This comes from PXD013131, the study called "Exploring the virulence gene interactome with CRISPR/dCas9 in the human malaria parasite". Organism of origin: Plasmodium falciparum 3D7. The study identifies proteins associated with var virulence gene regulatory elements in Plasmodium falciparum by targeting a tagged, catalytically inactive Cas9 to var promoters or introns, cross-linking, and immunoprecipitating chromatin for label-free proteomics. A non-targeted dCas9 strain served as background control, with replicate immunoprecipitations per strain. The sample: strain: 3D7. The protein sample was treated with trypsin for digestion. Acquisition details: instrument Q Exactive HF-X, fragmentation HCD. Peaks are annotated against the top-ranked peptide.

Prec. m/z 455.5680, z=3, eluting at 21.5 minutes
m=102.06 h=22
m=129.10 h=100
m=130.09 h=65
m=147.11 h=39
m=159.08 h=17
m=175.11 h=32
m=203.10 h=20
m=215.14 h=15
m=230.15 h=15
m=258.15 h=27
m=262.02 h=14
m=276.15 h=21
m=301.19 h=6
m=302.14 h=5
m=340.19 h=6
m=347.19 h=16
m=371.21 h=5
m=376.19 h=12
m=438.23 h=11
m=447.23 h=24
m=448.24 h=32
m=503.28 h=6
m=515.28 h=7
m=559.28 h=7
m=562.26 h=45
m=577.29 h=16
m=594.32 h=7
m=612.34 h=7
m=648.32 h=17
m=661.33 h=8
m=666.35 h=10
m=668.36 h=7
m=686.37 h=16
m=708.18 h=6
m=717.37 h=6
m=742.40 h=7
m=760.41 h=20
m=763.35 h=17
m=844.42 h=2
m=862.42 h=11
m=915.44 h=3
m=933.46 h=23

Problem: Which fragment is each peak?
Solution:
- y1 +K, 147.11
- y2 +E, 276.15
- y3 +A, 347.19
- y4 +T, 448.24
- y5 +E, 577.29
- y6 +A, 648.32
- y7 +D, 763.35
- y8 +V, 862.42
- y9 +A, 933.46
- b2 +TT, 203.10
- b5 +TKA, 503.28
- y1-H2O, 129.10
- y1-NH3, 130.09
- y2-H2O, 258.15
- y5-H2O, 559.28
- y9-H2O, 915.44
- a2, 175.11
- int TK, 230.15
- int TKA, 301.19
- int AET, 302.14
- immonium E, 102.06

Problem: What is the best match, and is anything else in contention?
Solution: TTTKAVDAETAEK
ID confidence: 99%
Other contenders: none

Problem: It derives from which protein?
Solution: Immunoglobulin G-binding protein G (spg, P06654, Streptococcus sp.), residues 312 to 324.